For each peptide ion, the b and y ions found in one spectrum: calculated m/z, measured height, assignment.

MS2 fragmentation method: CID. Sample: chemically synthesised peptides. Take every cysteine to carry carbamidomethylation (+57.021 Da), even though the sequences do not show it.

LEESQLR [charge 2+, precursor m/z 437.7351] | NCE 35
243.134/564 = b2,252.150/2 = y4 2+,288.203/102 = y2,316.672/3 = y5 2+,372.177/116 = b3,381.193/19 = y6 2+,416.262/52 = y3,459.209/21 = b4,503.294/273 = y4,587.267/38 = b5
632.336/999 = y5,700.351/29 = b6,761.379/136 = y6

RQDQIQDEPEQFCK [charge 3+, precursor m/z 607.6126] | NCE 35
200.601/4 = b3 2+,264.630/16 = b4 2+,285.167/12 = b2,291.639/12 = y4 2+,307.143/155 = y2,321.172/127 = b5 2+,356.160/13 = y5 2+,385.201/206 = b6 2+,400.194/24 = b3,404.687/972 = y6 2+
442.715/138 = b7 2+,454.212/157 = y3,469.208/51 = y7 2+,507.236/733 = b8 2+,526.721/160 = y8 2+,528.253/306 = b4,555.762/22 = b9 2+,582.270/136 = y4,590.751/259 = y9 2+,620.284/47 = b10 2+
641.337/265 = b5,647.293/33 = y10 2+,684.313/155 = b11 2+,711.313/57 = y5,711.322/57 = y11 2+,757.847/227 = b12 2+,769.395/209 = b6,808.366/999 = y6,832.865/1 = y13 2+,837.862/498 = b13 2+
884.422/94 = b7,937.408/71 = y7,1013.465/417 = b8,1052.435/254 = y8,1180.494/39 = y9,1239.560/5 = b10

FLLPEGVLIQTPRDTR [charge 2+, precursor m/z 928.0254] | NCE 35
261.160/1 = b2,276.167/193 = y2,374.244/13 = b3,391.194/16 = y3,471.297/5 = b4,547.295/13 = y4,550.315/10 = y9 2+,600.339/17 = b5,628.359/131 = y11 2+,644.347/42 = y5
657.361/11 = b6,732.932/69 = b13 2+,741.407/200 = y13 2+,745.395/27 = y6,756.429/47 = b7,790.446/18 = b14 2+,797.949/83 = y14 2+,854.491/37 = y15 2+,869.513/42 = b8,873.454/96 = y7
982.597/20 = b9,986.538/24 = y8,1099.622/41 = y9,1110.656/16 = b10,1198.690/15 = y10,1211.703/22 = b11,1255.712/22 = y11,1308.756/7 = b12,1384.754/7 = y12,1464.857/85 = b13
1481.807/44 = y13,1579.884/999 = b14,1594.891/3 = y14,1680.932/31 = b15,1707.975/4 = y15

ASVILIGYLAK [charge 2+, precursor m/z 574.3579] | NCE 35
218.150/130 = y2,258.145/57 = b3,276.163/1 = y5 2+,331.234/95 = y3,371.229/169 = b4,389.247/6 = y7 2+,445.789/17 = y8 2+,484.313/367 = b5,494.297/399 = y4,495.323/275 = y9 2+
551.319/999 = y5,597.397/413 = b6,654.419/255 = b7,664.403/592 = y6,777.487/422 = y7,817.482/102 = b8,890.571/260 = y8,930.566/252 = b9,989.639/54 = y9,1001.603/226 = b10
1076.671/4 = y10

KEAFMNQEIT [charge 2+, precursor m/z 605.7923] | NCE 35
233.150/72 = y2,258.145/38 = b2,304.149/3 = b5 2+,329.182/69 = b3,361.171/6 = b6 2+,362.192/23 = y3,425.200/20 = b7 2+,476.250/254 = b4,489.721/242 = b8 2+,490.251/145 = y4
546.263/999 = b9 2+,607.291/20 = b5,721.334/107 = b6,735.334/100 = y6,849.392/148 = b7,882.403/73 = y7,953.440/28 = y8,978.435/443 = b8,1082.482/15 = y9,1091.519/225 = b9

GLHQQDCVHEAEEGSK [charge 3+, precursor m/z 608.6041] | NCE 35
234.145/60 = y2,275.129/14 = y5 2+,291.166/85 = y3,308.172/76 = b3,340.162/16 = b6 2+,375.169/17 = y7 2+,420.177/111 = b7 2+,420.209/111 = y4,436.230/64 = b4,443.699/183 = y8 2+
469.711/65 = b8 2+,493.233/73 = y9 2+,538.241/184 = b9 2+,549.251/58 = y5,564.289/147 = b5,573.248/448 = y10 2+,602.762/999 = b10 2+,620.289/127 = y6,630.762/34 = y11 2+,638.280/28 = b11 2+
679.316/133 = b6,694.791/68 = y12 2+,702.802/46 = b12 2+,749.331/269 = y7,758.820/231 = y13 2+,767.323/177 = b13 2+,795.834/24 = b14 2+,827.350/177 = y14 2+,883.892/11 = y15 2+,886.390/186 = y8
938.415/87 = b8,985.458/18 = y9,1075.474/8 = b9,1145.489/6 = y10

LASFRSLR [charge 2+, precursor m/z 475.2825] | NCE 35
175.119/956 = y1,185.128/389 = b2,266.172/44 = y4 2+,272.160/184 = b3,288.169/151 = b5 2+,288.203/151 = y2,339.706/426 = y5 2+,375.235/688 = y3,383.222/557 = y6 2+,388.227/169 = b7 2+
418.741/869 = y7 2+,419.229/869 = b4,531.336/56 = y4,575.330/570 = b5,662.362/339 = b6,678.405/75 = y5,765.437/123 = y6,775.446/999 = b7,836.474/31 = y7

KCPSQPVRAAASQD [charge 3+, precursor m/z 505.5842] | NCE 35
237.112/3 = b4 2+,262.103/54 = y2,289.133/6 = b2,301.142/98 = b5 2+,349.135/131 = y3,386.186/15 = b3,399.202/52 = b7 2+,409.212/8 = y8 2+,420.173/75 = y4,457.738/127 = y9 2+
473.218/58 = b4,477.253/112 = b8 2+,491.210/30 = y5,512.771/21 = b9 2+,548.290/442 = b10 2+,562.247/31 = y6,565.283/7 = y11 2+,583.809/693 = b11 2+,601.276/128 = b5,627.325/423 = b12 2+
691.354/999 = b13 2+,693.825/38 = y13 2+,698.329/6 = b6,718.348/27 = y7,797.397/2 = b7,817.416/3 = y8,914.469/42 = y9,953.499/1 = b8,1024.536/1 = b9,1042.528/1 = y10

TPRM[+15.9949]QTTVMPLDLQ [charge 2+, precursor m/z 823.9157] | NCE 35
260.160/20 = y2,355.209/7 = b3,375.187/24 = y3,416.703/4 = b7 2+,466.237/2 = b8 2+,488.271/6 = y4,502.244/7 = b4,531.757/9 = b9 2+,580.284/14 = b10 2+,585.324/849 = y5
630.303/31 = b5,636.826/45 = b11 2+,694.339/278 = b12 2+,716.365/455 = y6,724.865/25 = y12 2+,731.350/53 = b6,750.881/459 = b13 2+,773.392/21 = y13 2+,815.433/198 = y7,832.398/22 = b7
916.481/38 = y8,931.467/471 = b8,1017.529/19 = y9,1062.507/999 = b9,1145.587/6 = y10,1159.560/13 = b10,1272.644/67 = b11,1292.622/9 = y11,1387.671/74 = b12,1448.724/6 = y12
1500.755/31 = b13

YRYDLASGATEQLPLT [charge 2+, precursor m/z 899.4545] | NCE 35
320.172/13 = b2,330.202/227 = y3,443.286/76 = y4,463.722/4 = b8 2+,483.235/19 = b3,499.241/9 = b9 2+,549.764/13 = b10 2+,571.345/29 = y5,598.262/60 = b4,614.286/20 = b11 2+
678.315/62 = b12 2+,700.388/30 = y6,711.346/83 = b5,734.857/205 = b13 2+,782.383/284 = b6,783.383/241 = b14 2+,801.435/70 = y7,839.925/856 = b15 2+,869.415/150 = b7,872.472/105 = y8
926.437/35 = b8,929.494/19 = y9,997.474/155 = b9,1016.526/89 = y10,1087.563/35 = y11,1098.521/71 = b10,1200.647/24 = y12,1227.564/100 = b11,1315.674/13 = y13,1355.623/142 = b12
1468.707/999 = b13,1478.737/15 = y14,1678.844/2 = b15

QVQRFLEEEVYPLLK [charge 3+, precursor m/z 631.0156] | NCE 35
187.144/58 = y3 2+,228.134/53 = b2,235.670/5 = y4 2+,256.651/16 = b4 2+,260.197/86 = y2,330.185/30 = b5 2+,356.193/79 = b3,366.736/26 = y6 2+,431.258/58 = y7 2+,451.248/147 = b7 2+
470.334/587 = y4,495.779/199 = y8 2+,512.294/49 = b4,515.769/314 = b8 2+,560.300/64 = y9 2+,580.291/999 = b9 2+,616.842/213 = y10 2+,633.397/20 = y5,659.362/61 = b5,690.376/19 = y11 2+
711.357/262 = b11 2+,732.465/566 = y6,759.883/50 = b12 2+,768.427/16 = y12 2+,772.446/113 = b6,816.425/90 = b13 2+,832.456/287 = y13 2+,861.508/248 = y7,872.967/84 = b14 2+,901.489/88 = b7
990.551/186 = y8,1030.532/32 = b8,1119.593/131 = y9,1159.574/30 = b9,1232.677/8 = y10,1258.643/7 = b10